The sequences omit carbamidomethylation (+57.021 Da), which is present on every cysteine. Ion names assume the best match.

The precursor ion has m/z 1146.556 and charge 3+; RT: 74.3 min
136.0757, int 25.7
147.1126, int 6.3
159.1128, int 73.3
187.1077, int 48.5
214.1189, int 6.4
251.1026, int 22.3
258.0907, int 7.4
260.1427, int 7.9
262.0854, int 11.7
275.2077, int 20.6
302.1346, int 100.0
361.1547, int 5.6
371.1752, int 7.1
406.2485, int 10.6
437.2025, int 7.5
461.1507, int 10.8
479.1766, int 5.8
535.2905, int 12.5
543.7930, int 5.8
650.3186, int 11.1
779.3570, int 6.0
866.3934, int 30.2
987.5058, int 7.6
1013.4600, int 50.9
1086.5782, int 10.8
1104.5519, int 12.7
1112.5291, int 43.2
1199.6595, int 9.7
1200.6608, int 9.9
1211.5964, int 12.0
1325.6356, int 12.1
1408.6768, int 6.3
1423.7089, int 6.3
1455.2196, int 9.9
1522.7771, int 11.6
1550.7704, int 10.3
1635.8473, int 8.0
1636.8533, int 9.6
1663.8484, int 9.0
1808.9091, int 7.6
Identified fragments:
y1 147.1126
y2 275.2077
y3 406.2485
y4 535.2905
y5 650.3186
y6 779.3570
y7 866.3934
y8 1013.4600
y9 1112.5291
y10 1211.5964
y11 1325.6356
b2 187.1077
b3 302.1346
b9 1104.5519
b13 1550.7704
b14 1663.8484
y12-CH4SO 1408.6768
a2 159.1128
a13 1522.7771
a14 1635.8473
internal-NV 214.1189
internal-SY 251.1026
internal-PC 258.0907
internal-MK 260.1427
internal-M[Oxidation]N 262.0854
internal-M[Oxidation]NV 361.1547
internal-PCL 371.1752
internal-SEDE 461.1507
internal-FSED 479.1766
immonium Y 136.0757
a14 13C 1636.8533
Leading candidate: SVDYPCLLRPSYVLSGSAM[Oxidation]NVVFSEDEMKK - 99%
Calculated mass: 3436.6353 Da
Intensity explained: 89%
Source protein: Carbamoyl-phosphate synthase [ammonia], mitochondrial (CPS1, P31327)
Residues: 1121-1150
Taxon: Homo sapiens
Residues the ladder does not order: S1-V2, Y4-R9, P10-V13, S15-M19

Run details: Source species: Homo sapiens. Recorded for this sample: clinical group: histologically normal; time: fetal; material: gut; extract: SDS-PAGE gel protein fractionation; method: gel fractionation, LTQ Orbitrap Velos; fraction: 04. Enzymatic digestion was performed using trypsin. Precursors were fragmented using HCD.